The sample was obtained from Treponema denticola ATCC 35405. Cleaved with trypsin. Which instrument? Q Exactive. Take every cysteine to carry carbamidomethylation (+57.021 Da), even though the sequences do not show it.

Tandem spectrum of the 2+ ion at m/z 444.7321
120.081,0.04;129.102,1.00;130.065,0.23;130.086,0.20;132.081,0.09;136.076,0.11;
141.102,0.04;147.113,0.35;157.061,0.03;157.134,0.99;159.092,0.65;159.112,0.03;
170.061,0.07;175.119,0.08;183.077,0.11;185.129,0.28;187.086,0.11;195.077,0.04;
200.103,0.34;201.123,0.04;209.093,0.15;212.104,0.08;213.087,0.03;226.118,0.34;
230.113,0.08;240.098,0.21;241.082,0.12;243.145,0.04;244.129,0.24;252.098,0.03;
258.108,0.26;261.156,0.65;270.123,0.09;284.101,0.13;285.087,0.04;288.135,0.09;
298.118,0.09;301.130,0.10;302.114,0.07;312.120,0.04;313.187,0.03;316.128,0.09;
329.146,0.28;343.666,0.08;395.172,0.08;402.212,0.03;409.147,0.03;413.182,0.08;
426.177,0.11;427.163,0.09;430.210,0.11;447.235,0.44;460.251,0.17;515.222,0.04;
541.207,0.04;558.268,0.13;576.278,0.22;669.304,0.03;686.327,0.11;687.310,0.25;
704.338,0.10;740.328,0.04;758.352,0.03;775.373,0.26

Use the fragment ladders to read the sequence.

The precursor at m/z 444.7321 with charge 2+ has a neutral mass of 887.450 Da.

From a start of water plus a proton (19.018), the y ions read from the C-terminal end:
y1 147.113: +128.095 = K
y2 261.156: +114.043 = N
y3 447.235: +186.079 = W
y4 576.278: +129.043 = E
y5 704.338: +128.060 = Q
y6 775.373: +71.035 = A
Going from the last y ion to the whole peptide (MH+): 113.08 = L/I

b series, N-terminal residue first, counted from a proton (1.007):
b2 185.129: +184.122 = maybe A + L/I; order not shown
b3 313.187: +128.058 = Q

Record: peptide LAQEWNK, matched; mass 887.450 Da, calculated. Caveat: nothing in these steps tells L from I.

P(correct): 99%
Peaks accounted for: 129.102 = y1-H2O; 130.086 = y1-NH3; 147.113 = y1; 157.134 = a2; 159.092 = immonium W; 185.129 = b2; 200.103 = internal AQ; 230.113 = internal QE-CO; 240.098 = internal QE-H2O; 243.145 = y2-H2O; 244.129 = y2-NH3; 258.108 = internal QE; 261.156 = y2; 288.135 = internal EW-CO; 298.118 = internal EW-H2O; 301.130 = internal WN; 313.187 = b3; 316.128 = internal EW; 329.146 = internal AQE; 343.666 = y5-H2O(2+); 430.210 = y3-NH3; 447.235 = y3; 515.222 = internal AQEW; 558.268 = y4-H2O; 576.278 = y4; 686.327 = y5-H2O; 687.310 = y5-NH3; 704.338 = y5; 758.352 = y6-NH3; 775.373 = y6